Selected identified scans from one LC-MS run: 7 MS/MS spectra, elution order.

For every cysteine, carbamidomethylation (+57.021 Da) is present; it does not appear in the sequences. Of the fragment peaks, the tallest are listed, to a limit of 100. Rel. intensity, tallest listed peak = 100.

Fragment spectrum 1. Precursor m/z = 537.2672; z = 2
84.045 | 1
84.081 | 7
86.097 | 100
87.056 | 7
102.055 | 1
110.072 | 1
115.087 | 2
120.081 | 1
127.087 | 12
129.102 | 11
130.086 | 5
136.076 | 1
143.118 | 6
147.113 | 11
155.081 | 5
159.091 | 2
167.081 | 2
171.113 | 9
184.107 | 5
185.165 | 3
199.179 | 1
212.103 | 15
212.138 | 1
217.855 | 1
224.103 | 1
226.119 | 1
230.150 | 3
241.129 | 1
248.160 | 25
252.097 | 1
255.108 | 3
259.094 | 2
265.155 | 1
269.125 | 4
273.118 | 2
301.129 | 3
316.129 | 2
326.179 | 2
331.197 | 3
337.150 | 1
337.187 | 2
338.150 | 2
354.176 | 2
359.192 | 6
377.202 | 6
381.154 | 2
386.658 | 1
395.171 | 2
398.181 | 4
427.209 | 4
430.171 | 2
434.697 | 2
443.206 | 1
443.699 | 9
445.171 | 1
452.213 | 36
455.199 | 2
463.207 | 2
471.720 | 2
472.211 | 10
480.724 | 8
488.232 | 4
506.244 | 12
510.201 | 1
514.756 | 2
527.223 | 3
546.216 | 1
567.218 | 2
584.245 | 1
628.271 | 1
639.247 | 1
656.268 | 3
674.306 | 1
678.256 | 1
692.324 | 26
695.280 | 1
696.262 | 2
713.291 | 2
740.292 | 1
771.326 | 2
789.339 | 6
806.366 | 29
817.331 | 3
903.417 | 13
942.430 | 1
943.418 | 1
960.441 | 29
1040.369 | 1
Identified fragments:
  86.097 L/I immonium
  452.213 y8++
  806.366 y7
  960.441 y9
  692.324 y6
  212.103 int(PN)
  903.417 y8
  127.087 int(GP-CO)
  472.211 y9-NH3++
  443.699 y8-NH3++
  171.113 b2
  480.724 y9++
  87.056 N immonium
  143.118 a2
  789.339 y7-NH3
  155.081 int(GP)
  184.107 int(PN-CO)
  269.125 int(GPN)
  338.150 y6-NH3++
  471.720 y9-H2O++
  395.171 y7-NH3++
  943.418 y9-NH3
  942.430 y9-H2O
  443.206 y8-H2O++
  674.306 y6-H2O
Top candidate: LGPNDSDTVR (confidence 90%)

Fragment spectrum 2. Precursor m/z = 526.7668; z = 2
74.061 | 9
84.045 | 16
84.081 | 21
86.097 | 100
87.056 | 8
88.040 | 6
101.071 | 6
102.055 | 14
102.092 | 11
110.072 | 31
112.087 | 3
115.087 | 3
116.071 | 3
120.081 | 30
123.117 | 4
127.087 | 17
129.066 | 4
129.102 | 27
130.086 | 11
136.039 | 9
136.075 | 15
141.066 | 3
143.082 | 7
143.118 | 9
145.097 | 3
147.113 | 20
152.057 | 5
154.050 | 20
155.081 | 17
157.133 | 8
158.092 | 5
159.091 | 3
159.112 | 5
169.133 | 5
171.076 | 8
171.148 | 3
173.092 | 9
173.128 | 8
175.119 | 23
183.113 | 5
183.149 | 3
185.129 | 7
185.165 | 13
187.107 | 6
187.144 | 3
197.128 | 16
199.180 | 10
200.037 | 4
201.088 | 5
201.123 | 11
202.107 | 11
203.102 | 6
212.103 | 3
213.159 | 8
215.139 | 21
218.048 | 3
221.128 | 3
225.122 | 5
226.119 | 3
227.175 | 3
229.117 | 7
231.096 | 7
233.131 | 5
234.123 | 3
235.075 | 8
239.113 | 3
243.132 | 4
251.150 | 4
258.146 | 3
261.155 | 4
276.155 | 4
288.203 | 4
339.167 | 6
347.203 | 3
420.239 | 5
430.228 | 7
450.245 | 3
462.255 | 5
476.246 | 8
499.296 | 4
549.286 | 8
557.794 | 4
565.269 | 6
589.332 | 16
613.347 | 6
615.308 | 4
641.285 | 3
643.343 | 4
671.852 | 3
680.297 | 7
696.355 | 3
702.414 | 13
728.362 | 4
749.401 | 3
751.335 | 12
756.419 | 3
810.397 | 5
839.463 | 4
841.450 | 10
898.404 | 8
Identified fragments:
  86.097 L/I immonium
  120.081 F immonium
  129.102 y1-H2O
  84.081 K-NH3 immonium
  215.139 a2
  147.113 y1
  84.045 E-H2O immonium
  102.055 a1
  130.086 y1-NH3
  549.286 y5
  87.056 N immonium
  339.167 b3-H2O
  462.255 y4
  225.122 b2-H2O
  810.397 y7
  243.132 b2
  276.155 y2
  696.355 y6
  258.146 y2-H2O
Top candidate: ELNFSSVEK (confidence 99%)
Likely co-fragmented peptide: SM[+15.9949]LDSSTHLLETAR [z=3] - y1 175.119, b2 235.075, y3 347.203, y4 476.246, y5 589.332, y6 702.414

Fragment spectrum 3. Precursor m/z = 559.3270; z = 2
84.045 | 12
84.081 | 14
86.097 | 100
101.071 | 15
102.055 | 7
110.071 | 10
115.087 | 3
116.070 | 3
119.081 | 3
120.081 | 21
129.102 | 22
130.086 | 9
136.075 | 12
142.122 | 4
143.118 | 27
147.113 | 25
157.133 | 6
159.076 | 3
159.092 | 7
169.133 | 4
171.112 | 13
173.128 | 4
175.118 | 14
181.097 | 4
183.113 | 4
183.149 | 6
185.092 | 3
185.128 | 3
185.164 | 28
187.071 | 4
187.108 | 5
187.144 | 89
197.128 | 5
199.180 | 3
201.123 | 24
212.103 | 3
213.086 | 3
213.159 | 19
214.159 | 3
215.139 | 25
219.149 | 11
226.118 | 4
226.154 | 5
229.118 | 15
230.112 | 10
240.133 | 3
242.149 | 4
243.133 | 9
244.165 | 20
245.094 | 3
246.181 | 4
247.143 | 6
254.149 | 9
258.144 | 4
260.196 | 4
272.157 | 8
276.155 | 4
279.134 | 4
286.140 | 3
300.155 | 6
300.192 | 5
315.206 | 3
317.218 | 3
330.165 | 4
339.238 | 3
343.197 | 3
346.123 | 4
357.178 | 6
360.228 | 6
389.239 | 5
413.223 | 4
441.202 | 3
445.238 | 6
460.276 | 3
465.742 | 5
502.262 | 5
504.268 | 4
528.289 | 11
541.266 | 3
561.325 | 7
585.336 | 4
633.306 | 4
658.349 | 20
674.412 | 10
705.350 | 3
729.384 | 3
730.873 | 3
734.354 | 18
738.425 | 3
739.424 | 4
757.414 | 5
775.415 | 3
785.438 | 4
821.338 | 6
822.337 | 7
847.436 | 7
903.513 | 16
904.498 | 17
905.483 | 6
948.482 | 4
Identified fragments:
  86.097 L/I immonium
  187.144 a2
  147.113 y1
  215.139 b2
  129.102 y1-H2O
  903.513 y8
  101.071 Q immonium
  84.081 K-NH3 immonium
  84.045 Q-NH3 immonium
  674.412 y6
  130.086 y1-NH3
  272.157 y5-H2O++
  561.325 y5
  197.128 b2-H2O
  785.438 y7-NH3
  330.165 int(LTD)
  246.181 y2
  460.276 y4
  343.197 int(ITQ)
Top candidate: TITQLTDVVK (confidence 99%)

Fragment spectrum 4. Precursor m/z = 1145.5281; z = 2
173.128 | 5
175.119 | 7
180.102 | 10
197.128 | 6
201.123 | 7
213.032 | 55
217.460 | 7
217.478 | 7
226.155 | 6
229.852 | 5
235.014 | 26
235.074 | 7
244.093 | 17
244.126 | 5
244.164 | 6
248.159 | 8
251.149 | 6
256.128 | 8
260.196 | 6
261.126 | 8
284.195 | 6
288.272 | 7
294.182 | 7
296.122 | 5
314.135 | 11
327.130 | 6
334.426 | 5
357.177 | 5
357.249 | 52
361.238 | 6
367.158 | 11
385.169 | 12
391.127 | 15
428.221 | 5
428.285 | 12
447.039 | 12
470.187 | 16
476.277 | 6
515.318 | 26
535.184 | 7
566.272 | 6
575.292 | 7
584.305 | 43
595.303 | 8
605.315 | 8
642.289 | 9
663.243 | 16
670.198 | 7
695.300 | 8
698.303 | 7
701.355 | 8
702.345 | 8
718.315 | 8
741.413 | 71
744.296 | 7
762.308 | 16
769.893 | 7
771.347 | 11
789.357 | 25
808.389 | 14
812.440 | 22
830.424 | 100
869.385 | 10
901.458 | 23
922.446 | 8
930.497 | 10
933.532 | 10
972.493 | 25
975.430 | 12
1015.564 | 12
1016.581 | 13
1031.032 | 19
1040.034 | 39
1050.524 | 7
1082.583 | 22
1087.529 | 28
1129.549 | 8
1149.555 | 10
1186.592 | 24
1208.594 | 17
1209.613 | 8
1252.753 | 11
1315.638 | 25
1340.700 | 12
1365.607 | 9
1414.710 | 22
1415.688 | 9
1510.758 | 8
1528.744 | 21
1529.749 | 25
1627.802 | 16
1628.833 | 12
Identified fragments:
  830.424 y7
  1087.529 y10
  1529.749 y14 M+1
  1315.638 y12
  972.493 y9
  1186.592 y11
  901.458 y8
  1414.710 y13
  1528.744 y14
  244.093 b2
  762.308 b7
  470.187 int(PQED)
  663.243 b6
  1627.802 y15
  391.127 b3
  975.430 b9
  605.315 y5
  1510.758 y14-H2O
  248.159 y2
  535.184 b5
  744.296 b7-H2O
  327.130 b3-CH4SO
  476.277 y4
  361.238 y3
  357.177 int(VDAA)
Top candidate: DQM[+15.9949]SGQVNVEVDAAPQEDLTK (confidence 99%)

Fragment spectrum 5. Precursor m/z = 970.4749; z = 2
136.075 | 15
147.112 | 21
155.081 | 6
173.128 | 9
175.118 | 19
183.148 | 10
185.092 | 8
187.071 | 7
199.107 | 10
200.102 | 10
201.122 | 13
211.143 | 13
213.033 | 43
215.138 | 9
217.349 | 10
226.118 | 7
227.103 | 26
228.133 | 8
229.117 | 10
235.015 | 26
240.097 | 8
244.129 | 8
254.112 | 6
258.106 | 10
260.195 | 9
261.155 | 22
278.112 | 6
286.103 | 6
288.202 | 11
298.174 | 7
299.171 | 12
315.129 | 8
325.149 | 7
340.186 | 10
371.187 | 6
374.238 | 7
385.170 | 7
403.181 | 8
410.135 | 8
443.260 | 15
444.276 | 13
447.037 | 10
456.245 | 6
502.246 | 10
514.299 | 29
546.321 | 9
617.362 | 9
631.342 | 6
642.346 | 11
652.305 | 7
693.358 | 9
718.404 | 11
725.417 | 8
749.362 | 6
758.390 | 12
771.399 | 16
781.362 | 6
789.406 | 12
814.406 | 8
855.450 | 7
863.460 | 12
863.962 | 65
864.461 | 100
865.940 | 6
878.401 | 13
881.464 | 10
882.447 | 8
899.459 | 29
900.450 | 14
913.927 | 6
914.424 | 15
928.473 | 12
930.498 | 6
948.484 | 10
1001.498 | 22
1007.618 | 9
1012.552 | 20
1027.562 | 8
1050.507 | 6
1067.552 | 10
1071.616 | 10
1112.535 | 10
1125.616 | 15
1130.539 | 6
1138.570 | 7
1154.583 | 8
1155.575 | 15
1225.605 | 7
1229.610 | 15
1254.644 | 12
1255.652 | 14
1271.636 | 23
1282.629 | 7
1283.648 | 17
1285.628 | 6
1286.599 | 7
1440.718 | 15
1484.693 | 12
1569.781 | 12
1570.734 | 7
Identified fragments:
  261.155 y2
  147.112 y1
  136.075 Y immonium
  211.143 b2
  863.460 y8-H2O
  299.171 int(AIN)
  1484.693 y14
  718.404 y7
  881.464 y8
  1067.552 y9
  183.148 a2
  546.321 y5
  617.362 y6
  244.129 y2-NH3
  1225.605 y11
  1138.570 y10
  298.174 b3
  374.238 y3
  1050.507 y9-NH3
  913.927 y18++
  456.245 b5
Top candidate: IPSSAGSDSAWYTATAINK (confidence 99%)

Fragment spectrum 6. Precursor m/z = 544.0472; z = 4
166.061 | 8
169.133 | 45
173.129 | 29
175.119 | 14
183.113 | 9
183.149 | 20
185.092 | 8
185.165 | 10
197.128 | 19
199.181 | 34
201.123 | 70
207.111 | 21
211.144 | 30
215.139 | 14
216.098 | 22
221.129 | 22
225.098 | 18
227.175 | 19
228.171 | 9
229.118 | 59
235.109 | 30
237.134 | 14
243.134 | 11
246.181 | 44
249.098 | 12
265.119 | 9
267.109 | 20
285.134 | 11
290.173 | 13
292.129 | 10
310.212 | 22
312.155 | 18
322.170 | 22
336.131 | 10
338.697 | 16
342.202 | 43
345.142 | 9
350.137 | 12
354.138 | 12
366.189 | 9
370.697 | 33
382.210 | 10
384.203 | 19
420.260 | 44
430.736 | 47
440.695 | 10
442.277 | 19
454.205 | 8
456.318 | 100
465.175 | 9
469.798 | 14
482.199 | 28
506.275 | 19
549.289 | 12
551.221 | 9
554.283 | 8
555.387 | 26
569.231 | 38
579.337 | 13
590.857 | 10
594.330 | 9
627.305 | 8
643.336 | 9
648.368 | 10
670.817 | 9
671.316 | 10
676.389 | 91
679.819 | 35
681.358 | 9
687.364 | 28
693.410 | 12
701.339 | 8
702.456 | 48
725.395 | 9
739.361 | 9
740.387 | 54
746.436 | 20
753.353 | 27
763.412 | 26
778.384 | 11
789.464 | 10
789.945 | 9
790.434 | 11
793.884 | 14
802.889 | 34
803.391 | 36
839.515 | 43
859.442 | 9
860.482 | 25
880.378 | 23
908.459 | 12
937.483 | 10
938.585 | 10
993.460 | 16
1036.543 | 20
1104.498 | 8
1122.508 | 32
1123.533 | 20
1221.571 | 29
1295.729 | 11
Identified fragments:
  456.318 y4
  201.123 b2
  702.456 y6
  420.260 y7++
  246.181 y2
  839.515 y7
  342.202 int(LEV)
  173.129 a2
  687.364 y18+++
  482.199 int(SQEH)
  555.387 y5
  310.212 int(VPL)
  746.436 y13++
  384.203 int(VHF)
  312.155 b3-NH3
  993.460 b9
  469.798 y8++
  354.138 int(EHS)
  1295.729 y11
  938.585 y8
  648.368 y11++
  336.131 int(EHS-H2O)
  590.857 y10++
  643.336 b17+++
  228.171 y2-H2O
  859.442 b15++
  789.945 y14++
  345.142 int(SQE)
  183.113 b2-H2O
  554.283 int(PVDLE)
Top candidate: ISQEHSPVDLEVHFVPLVK (confidence 98%)

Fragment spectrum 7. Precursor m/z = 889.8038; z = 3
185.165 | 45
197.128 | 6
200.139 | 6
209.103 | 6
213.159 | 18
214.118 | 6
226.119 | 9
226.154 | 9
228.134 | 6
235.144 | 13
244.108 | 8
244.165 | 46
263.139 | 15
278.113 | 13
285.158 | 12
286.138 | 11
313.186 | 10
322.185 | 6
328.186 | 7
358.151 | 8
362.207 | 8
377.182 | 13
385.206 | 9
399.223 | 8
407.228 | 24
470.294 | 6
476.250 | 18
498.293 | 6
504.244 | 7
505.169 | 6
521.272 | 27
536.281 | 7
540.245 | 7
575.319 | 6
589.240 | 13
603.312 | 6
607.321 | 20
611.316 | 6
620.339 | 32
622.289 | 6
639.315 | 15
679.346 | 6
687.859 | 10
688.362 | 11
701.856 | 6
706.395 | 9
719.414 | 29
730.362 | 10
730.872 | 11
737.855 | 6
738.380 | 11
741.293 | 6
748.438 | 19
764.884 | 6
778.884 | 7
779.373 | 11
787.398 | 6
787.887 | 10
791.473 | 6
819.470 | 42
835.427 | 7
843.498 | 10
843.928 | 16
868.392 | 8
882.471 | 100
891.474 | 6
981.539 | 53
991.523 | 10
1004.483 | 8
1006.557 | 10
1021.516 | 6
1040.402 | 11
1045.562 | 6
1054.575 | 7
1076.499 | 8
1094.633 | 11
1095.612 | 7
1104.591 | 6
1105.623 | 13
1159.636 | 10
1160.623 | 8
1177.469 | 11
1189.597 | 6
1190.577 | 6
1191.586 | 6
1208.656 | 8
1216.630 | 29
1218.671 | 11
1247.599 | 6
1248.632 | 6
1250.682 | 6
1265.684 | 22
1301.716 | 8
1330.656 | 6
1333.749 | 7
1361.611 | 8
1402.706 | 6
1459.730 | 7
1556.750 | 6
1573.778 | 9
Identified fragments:
  882.471 y7
  981.539 y8
  244.165 y2
  185.165 a2
  819.470 b8
  620.339 y5
  1216.630 b12
  719.414 y6
  521.272 y4
  407.228 y3
  1265.684 y11
  748.438 b7
  476.250 int(YVVN)
  213.159 b2
  843.928 b16++
  263.139 int(VY)
  235.144 int(VY-CO)
  377.182 int(VNY)
  278.113 int(NY)
  285.158 int(GNL)
  286.138 int(DGI)
  1094.633 y9
  730.362 b14++
  313.186 int(VVN)
  1573.778 b15
  385.206 b4
  226.154 y2-H2O
  1208.656 y10
  358.151 int(NGW)
  362.207 int(VYV)
  244.108 int(GW)
  399.223 int(DGIL)
  835.427 b16-NH3++
  1459.730 b14
  504.244 y4-NH3
  328.186 b3
  778.884 b15-NH3++
  214.118 int(VN)
  1045.562 b10
  228.134 int(NL)
  787.398 b15++
  200.139 int(NL-CO)
  209.103 int(HA)
  701.856 b13++
  470.294 a5
  1402.706 b13
  603.312 y5-NH3
  791.473 a8
  322.185 int(LHA)
  498.293 b5
  1556.750 b15-NH3
Top candidate: LVDGILHAPENGWGNLVYVVNYPK (confidence 99%)

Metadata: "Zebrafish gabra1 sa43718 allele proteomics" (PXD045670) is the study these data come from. The sample was sourced from Danio rerio. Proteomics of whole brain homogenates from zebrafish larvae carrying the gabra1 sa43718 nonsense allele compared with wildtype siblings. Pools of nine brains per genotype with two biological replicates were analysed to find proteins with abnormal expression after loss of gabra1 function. TCA precipitation, PreOmics iST tryptic digestion, C18 nanoLC (180 min gradient), Q Exactive Plus DDA top10 positive mode, label-free spectral counts. Proteolysis: trypsin.